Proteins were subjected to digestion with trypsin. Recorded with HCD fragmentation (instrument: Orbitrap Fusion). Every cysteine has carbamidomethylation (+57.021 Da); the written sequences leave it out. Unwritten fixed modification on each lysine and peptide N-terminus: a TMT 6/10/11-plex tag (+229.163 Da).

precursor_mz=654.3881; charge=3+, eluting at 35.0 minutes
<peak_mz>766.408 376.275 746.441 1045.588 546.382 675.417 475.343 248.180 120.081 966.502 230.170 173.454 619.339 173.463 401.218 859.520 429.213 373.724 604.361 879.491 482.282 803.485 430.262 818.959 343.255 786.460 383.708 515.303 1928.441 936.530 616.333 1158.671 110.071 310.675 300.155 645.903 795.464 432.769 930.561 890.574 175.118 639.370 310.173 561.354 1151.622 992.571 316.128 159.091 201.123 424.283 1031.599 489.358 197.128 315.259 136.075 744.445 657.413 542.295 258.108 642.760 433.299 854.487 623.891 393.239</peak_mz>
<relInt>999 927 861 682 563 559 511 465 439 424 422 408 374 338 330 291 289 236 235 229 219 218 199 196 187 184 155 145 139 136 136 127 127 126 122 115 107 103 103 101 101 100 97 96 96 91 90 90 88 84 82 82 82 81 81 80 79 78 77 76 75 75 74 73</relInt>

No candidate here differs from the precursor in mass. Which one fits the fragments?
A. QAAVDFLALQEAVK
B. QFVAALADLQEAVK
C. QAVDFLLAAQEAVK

B, QFVAALADLQEAVK.

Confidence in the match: 99%
Fragment matches: [(376.275, "y(1)"), (475.343, "y(2)"), (546.382, "y(3)"), (675.417, "y(4)"), (803.485, "y(5)"), (1031.599, "y(7)"), (604.361, "b(3)"), (746.441, "b(5)"), (859.520, "b(6)"), (930.561, "b(7)"), (1045.588, "b(8)"), (1158.671, "b(9)"), (657.413, "y(4)-H2O"), (786.460, "y(5)-NH3"), (393.239, "y(5)-H2O^2+"), (258.108, "QE internal"), (300.155, "LAD internal"), (120.081, "immonium F"), (230.170, "whole tag")]